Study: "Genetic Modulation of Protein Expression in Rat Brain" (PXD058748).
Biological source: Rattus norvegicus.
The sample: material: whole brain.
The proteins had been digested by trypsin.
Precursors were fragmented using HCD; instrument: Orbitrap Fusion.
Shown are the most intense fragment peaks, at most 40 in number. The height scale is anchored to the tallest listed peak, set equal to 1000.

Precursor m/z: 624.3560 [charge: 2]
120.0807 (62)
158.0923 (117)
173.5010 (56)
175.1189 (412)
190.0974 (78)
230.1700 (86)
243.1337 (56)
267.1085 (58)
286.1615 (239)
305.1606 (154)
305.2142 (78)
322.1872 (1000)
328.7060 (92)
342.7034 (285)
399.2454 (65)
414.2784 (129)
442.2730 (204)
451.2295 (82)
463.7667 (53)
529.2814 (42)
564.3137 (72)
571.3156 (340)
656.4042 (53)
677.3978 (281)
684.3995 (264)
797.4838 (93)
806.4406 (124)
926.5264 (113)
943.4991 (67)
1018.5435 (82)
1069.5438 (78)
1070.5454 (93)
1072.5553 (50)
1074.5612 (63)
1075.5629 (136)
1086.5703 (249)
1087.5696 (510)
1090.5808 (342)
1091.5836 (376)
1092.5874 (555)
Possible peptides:
* (tmtpro)-HELIEFR | very high
Formula: C51[13C]7H91N13[15N]2O15 | Precursor error: -1.6 ppm | Intensity explained: 51% | Backbone bonds with an ion: 6 of 6 | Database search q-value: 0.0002 | Precursor neutral mass: 1246.697 Da | Order not shown by the fragments: none
Peak identities:
Imm-F: 120.0807
y(1)-NH3: 158.0923
y(1): 175.1189
int(EL): 243.1337
y(2)-NH3: 305.1606
tag ion: 305.2142
y(2): 322.1872
b(4) 2+: 399.2454
a(1): 414.2784
b(1): 442.2730
y(3): 451.2295
b(5) 2+: 463.7667
y(4): 564.3137
b(2): 571.3156
a(3): 656.4042
y(5): 677.3978
b(3): 684.3995
b(4): 797.4838
y(6): 806.4406
b(5): 926.5264